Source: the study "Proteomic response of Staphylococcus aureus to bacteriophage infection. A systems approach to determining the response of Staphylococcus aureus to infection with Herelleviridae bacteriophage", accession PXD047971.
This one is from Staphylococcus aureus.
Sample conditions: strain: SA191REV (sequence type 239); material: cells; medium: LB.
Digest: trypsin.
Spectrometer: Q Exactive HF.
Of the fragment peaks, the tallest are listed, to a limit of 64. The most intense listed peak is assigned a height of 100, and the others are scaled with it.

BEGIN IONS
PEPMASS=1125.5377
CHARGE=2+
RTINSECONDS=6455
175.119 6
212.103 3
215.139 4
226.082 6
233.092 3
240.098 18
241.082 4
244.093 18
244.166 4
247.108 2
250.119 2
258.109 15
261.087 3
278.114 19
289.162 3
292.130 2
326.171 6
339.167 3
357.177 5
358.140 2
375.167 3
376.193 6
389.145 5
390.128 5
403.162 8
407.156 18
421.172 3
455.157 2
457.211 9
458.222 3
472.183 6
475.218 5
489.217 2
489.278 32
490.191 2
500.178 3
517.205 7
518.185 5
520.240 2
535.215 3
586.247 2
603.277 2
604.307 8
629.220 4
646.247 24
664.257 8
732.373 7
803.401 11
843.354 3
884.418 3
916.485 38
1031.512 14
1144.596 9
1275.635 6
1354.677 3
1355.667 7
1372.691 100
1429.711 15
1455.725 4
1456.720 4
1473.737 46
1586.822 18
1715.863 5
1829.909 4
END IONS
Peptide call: EQYNEITPMLDLAQDLSNR
P(correct): 99%
Also possible: none
Modifications: none
Calculated monoisotopic mass: 2249.0634 Da
Mass error: -1.1 ppm
Bond coverage: 16 of 18
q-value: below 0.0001
Stretches of unproven order: E1-Q2, A13-Q14
Ion assignments: 175.119 -> y1; 215.139 -> int(IT); 226.082 -> int(NE-H2O); 240.098 -> b2-H2O; 241.082 -> b2-NH3; 244.093 -> int(NE); 250.119 -> int(YN-CO); 258.109 -> b2; 278.114 -> int(YN); 289.162 -> y2; 292.130 -> int(QY); 339.167 -> int(NEI-H2O); 357.177 -> int(NEI); 376.193 -> y3; 389.145 -> int(YNE-H2O); 403.162 -> b3-H2O; 407.156 -> int(YNE); 421.172 -> b3; 457.211 -> int(PMLD); 458.222 -> int(NEIT); 489.278 -> y4; 517.205 -> b4-H2O; 518.185 -> b4-NH3; 520.240 -> int(YNEI); 535.215 -> b4; 604.307 -> y5; 646.247 -> b5-H2O; 664.257 -> b5; 803.401 -> y7; 916.485 -> y8; 1031.512 -> y9; 1144.596 -> y10; 1275.635 -> y11; 1354.677 -> y12-H2O; 1355.667 -> y12-NH3; 1372.691 -> y12; 1455.725 -> y13-H2O; 1456.720 -> y13-NH3; 1473.737 -> y13; 1586.822 -> y14; 1715.863 -> y15; 1829.909 -> y16